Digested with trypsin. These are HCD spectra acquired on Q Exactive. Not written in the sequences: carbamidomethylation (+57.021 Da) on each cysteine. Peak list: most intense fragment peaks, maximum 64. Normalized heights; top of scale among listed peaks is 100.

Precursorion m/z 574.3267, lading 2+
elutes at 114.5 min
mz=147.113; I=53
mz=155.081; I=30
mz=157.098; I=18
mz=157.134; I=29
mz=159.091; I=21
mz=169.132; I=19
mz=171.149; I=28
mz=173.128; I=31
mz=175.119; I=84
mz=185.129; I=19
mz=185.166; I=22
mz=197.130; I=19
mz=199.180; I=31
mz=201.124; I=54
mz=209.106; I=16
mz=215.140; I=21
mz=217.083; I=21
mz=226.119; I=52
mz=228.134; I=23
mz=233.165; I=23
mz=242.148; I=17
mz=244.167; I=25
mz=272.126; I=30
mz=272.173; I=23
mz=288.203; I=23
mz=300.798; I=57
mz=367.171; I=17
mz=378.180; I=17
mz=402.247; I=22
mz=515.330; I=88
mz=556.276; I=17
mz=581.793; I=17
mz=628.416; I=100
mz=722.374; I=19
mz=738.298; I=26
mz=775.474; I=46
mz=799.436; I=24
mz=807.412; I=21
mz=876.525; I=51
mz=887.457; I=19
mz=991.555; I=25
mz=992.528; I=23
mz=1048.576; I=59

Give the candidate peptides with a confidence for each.
VGDTFILNLR (very high, 99%)

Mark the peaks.
628.416 -> y_5 | 515.330 -> y_4 | 175.119 -> y_1 | 1048.576 -> y_9 | 876.525 -> y_7 | 775.474 -> y_6 | 272.126 -> b_3 | 991.555 -> y_8 | 288.203 -> y_2 | 402.247 -> y_3 | 157.098 -> b_2